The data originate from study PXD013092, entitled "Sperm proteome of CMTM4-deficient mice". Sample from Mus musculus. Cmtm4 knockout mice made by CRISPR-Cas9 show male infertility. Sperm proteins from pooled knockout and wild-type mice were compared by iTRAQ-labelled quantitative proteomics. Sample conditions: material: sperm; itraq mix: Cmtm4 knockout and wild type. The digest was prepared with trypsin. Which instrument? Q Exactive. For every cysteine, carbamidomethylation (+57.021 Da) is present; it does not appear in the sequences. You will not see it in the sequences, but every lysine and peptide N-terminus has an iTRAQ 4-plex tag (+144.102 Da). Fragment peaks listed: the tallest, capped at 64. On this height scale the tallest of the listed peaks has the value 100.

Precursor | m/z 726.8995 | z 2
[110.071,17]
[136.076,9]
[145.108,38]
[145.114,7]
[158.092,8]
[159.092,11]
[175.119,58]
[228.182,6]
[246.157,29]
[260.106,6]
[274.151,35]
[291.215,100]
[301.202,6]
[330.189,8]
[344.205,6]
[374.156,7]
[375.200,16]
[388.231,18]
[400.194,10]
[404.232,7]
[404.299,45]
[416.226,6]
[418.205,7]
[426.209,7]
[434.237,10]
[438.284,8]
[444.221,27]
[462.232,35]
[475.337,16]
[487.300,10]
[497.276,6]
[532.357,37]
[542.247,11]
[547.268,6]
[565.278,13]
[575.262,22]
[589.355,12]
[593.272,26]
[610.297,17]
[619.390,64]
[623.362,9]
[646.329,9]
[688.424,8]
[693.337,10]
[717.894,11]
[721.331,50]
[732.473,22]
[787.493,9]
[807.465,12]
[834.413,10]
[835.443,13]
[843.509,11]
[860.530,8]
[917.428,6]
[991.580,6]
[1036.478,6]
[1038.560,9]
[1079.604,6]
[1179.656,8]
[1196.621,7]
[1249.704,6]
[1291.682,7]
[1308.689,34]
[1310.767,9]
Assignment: ETSMQISGALK
Match confidence: 99%
PTMs: only the fixed ones
Calculated monoisotopic mass: 1451.7897 Da
Error: -3.6 ppm
Backbone bonds with an ion: 10 of 10
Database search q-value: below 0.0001
Protein match: Fibrous sheath-interacting protein 2 (Fsip2, A2ARZ3)
Location: 5440-5450
Order not fixed by the main ion series: none
Peak assignments: 145.108 intact tag, 246.157 a1+, 260.106 MQ internal, 274.151 b1+, 291.215 y1+, 375.200 b2+, 404.299 y2+, 434.237 a3+, 444.221 b3-H2O+, 462.232 b3+, 475.337 y3+, 532.357 y4+, 565.278 a4+, 575.262 b4-H2O+, 593.272 b4+, 619.390 y5+, 693.337 a5+, 717.894 parent-H2O++, 721.331 b5+, 732.473 y6+, 834.413 b6+, 843.509 y7-NH3+, 860.530 y7+, 991.580 y8+, 1179.656 y10+